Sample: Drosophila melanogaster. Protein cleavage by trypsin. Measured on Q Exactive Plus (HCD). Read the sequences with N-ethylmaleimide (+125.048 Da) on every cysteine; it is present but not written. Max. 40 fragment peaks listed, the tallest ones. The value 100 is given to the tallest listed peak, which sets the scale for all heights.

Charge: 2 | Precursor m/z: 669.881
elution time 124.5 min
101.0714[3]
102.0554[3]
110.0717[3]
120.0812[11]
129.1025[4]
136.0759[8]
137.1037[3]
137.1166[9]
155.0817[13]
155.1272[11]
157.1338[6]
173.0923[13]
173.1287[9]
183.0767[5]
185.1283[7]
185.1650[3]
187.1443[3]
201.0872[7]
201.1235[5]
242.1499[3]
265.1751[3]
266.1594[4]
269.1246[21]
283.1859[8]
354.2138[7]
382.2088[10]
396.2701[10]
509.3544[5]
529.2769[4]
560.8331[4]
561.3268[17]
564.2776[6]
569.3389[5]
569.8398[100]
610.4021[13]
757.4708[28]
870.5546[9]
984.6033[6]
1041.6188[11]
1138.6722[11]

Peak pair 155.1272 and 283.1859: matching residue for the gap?
A difference of 128.0587 is observed; it matches glutamine (Q), residue mass 128.0586.

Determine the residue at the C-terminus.
Lysine (K)

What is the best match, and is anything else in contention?
EAPGNLFTILQK[Label:13C(6)15N(2)], confident

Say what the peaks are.
ion	m/z
y1+	155.1272
y2+	283.1859
y3+	396.2701
y4+	509.3544
y5+	610.4021
y6+	757.4708
y7+	870.5546
y8+	984.6033
y9+	1041.6188
y10+	1138.6722
y10++	569.8398
b2+	201.0872
y1-H2O+	137.1166
y2-H2O+	265.1751
y2-NH3+	266.1594
y10-H2O++	560.8331
y10-NH3++	561.3268
b2-H2O+	183.0767
b6-H2O+	564.2776
a1+	102.0554
a2+	173.0923
internal-PG	155.0817
internal-LQ	242.1499
internal-PGN	269.1246
internal-PGNL	382.2088
internal-PGNLF	529.2769
imm(Q)	101.0714
imm(F)	120.0812

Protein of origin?
Calpain-A (CalpA, Q11002), residues 257 to 268.

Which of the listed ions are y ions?
y1, y2, y3, y4, y5, y6, y7, y8, y9 and y10.